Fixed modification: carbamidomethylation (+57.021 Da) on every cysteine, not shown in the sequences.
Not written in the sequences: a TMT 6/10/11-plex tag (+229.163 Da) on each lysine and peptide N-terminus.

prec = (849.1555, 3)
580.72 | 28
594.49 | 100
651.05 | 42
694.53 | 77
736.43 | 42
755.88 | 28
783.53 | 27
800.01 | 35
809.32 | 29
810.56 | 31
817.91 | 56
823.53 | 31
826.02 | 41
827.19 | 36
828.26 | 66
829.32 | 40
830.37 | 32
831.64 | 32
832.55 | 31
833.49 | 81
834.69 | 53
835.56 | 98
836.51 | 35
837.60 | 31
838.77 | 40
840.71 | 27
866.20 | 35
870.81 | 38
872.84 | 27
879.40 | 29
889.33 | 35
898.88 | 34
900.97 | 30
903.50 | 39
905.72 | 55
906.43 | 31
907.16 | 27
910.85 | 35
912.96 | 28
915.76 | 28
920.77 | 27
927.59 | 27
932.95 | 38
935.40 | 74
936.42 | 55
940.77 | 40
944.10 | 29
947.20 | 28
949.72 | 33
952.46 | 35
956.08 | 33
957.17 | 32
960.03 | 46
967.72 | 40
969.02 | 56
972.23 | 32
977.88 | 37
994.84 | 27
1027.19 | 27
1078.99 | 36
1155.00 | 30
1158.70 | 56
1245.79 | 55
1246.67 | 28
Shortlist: {"FVFTLVGGHISPLLVACEK": "90%"}
Modifications: only the fixed ones; Elemental formula: C114[13C]8H195N25[15N]2O29S; Theoretical neutral mass: 2544.4544 Da; Mass error: -3.8 ppm; Matched intensity: 23%; Cleavages seen: 5 of 18; Taxon: Rattus norvegicus; Order not fixed by the main ion series: F1-H9, P12-L14, A16-K19
Identified fragments:
594.49	b9++
651.05	b10++
694.53	b11++
736.43	y4+
835.56	y5+
836.51	y5+ isotope
905.72	b15++
1158.70	y8+
1245.79	y9+
1246.67	y9+ isotope

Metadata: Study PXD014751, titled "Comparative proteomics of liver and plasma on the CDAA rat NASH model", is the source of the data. The sample comes from Rattus norvegicus. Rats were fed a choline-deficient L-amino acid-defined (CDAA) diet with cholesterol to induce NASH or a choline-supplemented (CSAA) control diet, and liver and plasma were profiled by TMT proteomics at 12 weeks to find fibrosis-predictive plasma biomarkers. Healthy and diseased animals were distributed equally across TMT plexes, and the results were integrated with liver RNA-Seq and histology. Sample conditions: strain: Han Wistar (RjHan:WI); time: 12 weeks on diet; diet: CDAA and CSAA animals mixed in one TMT plex. Protease used: trypsin. Instrument: Orbitrap Fusion Lumos (fragmentation by CID). Fragments were measured at unit resolution, so match them within 0.5 m/z.